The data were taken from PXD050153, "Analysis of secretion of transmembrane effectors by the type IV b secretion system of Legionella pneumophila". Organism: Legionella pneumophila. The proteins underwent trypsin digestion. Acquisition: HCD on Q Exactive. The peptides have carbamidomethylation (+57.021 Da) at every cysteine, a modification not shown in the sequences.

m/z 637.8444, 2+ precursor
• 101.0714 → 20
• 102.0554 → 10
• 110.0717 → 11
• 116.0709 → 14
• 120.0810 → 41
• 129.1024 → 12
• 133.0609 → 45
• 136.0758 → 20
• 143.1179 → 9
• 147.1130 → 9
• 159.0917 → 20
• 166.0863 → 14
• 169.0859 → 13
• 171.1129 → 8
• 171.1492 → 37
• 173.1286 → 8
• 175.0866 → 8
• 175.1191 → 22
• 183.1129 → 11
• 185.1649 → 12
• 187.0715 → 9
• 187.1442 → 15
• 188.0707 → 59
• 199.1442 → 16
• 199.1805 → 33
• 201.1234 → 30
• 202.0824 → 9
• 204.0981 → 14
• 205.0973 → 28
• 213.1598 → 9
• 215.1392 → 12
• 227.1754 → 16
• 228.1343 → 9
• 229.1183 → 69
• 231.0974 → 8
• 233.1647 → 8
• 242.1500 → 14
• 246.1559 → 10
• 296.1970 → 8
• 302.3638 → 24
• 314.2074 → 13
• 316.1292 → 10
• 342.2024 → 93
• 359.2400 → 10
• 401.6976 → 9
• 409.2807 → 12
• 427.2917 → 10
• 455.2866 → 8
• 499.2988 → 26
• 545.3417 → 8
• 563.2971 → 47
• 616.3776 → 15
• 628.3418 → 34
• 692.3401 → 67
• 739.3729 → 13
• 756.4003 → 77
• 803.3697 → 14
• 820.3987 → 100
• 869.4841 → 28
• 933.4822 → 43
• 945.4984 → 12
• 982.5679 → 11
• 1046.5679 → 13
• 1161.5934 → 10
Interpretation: LDLLQEGM[Oxidation]LAR
Conf.: 0.99
Modifications: oxidation on M8
Calculated monoisotopic mass: 1273.6700 Da
Precursor error: +3.3 ppm
Matched intensity: 54%
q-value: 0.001
Precursor neutral mass: 1273.674 Da
Fragment ions: 101.07 immonium Q | 102.06 immonium E | 175.12 y1 | 201.12 a2 | 229.12 b2 | 246.16 y2 | 314.21 a3 | 342.20 b3 | 359.24 y3 | 401.70 y7-H2O^2+ | 427.29 a4 | 455.29 b4 | 499.30 y5-CH4SO | 563.30 y5 | 628.34 y6-CH4SO | 692.34 y6 | 756.40 y7-CH4SO | 803.37 y7-NH3 | 820.40 y7 | 869.48 y8-CH4SO | 933.48 y8 | 982.57 y9-CH4SO | 1046.57 y9 | 1161.59 y10